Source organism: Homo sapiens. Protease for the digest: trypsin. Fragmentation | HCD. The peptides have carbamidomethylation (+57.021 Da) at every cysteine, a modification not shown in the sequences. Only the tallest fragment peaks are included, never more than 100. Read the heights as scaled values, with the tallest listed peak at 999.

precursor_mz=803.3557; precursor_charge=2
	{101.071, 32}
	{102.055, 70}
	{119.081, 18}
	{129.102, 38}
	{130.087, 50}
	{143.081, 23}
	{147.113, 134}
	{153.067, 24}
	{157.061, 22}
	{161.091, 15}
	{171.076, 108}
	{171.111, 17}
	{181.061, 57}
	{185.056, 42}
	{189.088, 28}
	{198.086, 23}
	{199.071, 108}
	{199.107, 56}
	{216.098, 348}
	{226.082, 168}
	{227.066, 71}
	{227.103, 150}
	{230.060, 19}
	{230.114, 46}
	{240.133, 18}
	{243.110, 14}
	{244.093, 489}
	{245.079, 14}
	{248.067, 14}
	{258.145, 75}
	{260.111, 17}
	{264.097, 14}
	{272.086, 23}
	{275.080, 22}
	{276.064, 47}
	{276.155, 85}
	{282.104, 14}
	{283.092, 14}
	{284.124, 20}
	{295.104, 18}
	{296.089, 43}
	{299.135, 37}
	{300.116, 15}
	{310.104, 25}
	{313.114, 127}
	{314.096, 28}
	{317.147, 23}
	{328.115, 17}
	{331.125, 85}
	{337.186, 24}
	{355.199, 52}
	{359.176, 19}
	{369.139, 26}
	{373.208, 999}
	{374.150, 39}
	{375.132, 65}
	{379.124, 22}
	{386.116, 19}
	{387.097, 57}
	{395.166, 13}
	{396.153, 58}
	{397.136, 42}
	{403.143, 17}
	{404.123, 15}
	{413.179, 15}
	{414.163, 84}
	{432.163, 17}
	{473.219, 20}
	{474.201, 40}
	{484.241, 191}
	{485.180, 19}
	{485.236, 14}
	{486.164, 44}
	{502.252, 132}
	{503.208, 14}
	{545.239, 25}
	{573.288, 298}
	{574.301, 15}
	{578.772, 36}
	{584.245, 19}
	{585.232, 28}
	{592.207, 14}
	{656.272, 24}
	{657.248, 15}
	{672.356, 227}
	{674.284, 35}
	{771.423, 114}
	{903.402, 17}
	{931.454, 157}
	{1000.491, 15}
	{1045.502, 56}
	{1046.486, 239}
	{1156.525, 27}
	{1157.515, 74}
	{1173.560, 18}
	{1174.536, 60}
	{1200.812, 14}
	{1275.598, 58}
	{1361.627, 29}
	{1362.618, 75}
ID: NESTQN(deam)CVVAEPEK
Match confidence: highly likely, 95%
Close rivals: -
PTMs: deamidation on N6
Calculated mass: 1604.6988 Da
Error: -1.2 ppm
Bond coverage: 12 of 13
Protein: Alpha-S1-casein (CSN1S1, P47710)
Protein positions: 69-82
Neutral mass: 1604.697 Da
Order taken from the database: N1-E2
Interpreted peaks:
373.208 → y3
244.093 → b2
216.098 → a2
573.288 → y5
1046.486 → y9
672.356 → y6
484.241 → y4-H2O
226.082 → b2-H2O
931.454 → y8
227.103 → int(EP)
147.113 → y1
502.252 → y4
313.114 → b3-H2O
771.423 → y7
171.076 → int(ST-H2O)
276.155 → y2
331.125 → b3
414.163 → b4-H2O
258.145 → y2-H2O
1362.618 → y12
1157.515 → y10-NH3
227.066 → b2-NH3
102.055 → imm. E
375.132 → int(N(deam)CV)
1174.536 → y10
1275.598 → y11
199.107 → int(EP-CO)
355.199 → y3-H2O
130.087 → y1-NH3
276.064 → int(N(deam)C)
230.114 → int(TQ)
474.201 → int(N(deam)CVV)
129.102 → y1-H2O
299.135 → int(STQ-H2O)
578.772 → y10-H2O^2
101.071 → imm. Q
314.096 → b3-NH3
189.088 → int(ST)
1156.525 → y10-H2O
317.147 → int(STQ)
359.176 → int(CVV)
171.111 → int(VA)
161.091 → int(ST-CO)
657.248 → b6-H2O
404.123 → int(QN(deam)C)